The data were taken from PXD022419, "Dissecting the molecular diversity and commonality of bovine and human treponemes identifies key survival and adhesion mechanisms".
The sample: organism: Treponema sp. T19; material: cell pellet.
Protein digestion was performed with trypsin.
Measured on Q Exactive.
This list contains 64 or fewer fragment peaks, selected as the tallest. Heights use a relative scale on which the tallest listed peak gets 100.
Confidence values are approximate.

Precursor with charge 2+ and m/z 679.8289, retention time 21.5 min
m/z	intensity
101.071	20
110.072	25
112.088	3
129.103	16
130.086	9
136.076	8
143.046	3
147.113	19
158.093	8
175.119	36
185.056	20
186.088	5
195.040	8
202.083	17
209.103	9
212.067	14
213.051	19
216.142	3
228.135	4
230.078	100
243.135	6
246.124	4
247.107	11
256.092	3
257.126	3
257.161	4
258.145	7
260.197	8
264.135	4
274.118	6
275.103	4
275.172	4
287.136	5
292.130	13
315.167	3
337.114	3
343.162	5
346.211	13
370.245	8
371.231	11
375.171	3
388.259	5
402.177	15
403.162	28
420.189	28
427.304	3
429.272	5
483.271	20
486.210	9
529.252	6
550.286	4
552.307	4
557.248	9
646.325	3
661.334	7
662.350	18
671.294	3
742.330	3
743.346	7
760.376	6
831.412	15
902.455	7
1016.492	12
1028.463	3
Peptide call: DNINAANYHAQK - 99%
Formula: C57H87N19O20 | Matched intensity: 60% | Bonds covered: 9 of 11 | Protein match: Ig-like domain-containing protein (HMPREF9195_00510, A0AA87TFS6) | Location: 554-565 | Observed mass: 1357.643 Da | Residues the ladder does not order: D1-N2, N7-Y8
Assignments: 101.071 is Q immonium, 110.072 is H immonium, 129.103 is y1-H2O, 130.086 is y1-NH3, 136.076 is Y immonium, 147.113 is y1, 158.093 is internal NA-CO, 186.088 is internal NA, 202.083 is a2, 209.103 is internal HA, 212.067 is b2-H2O, 213.051 is b2-NH3, 228.135 is internal NI, 230.078 is b2, 257.126 is internal NAA, 257.161 is y2-H2O, 258.145 is y2-NH3, 275.172 is y2, 315.167 is a3, 343.162 is b3, 346.211 is y3, 420.189 is internal AANY, 483.271 is y4, 486.210 is internal ANYH, 743.346 is y6-NH3, 760.376 is y6, 831.412 is y7, 902.455 is y8, 1016.492 is y9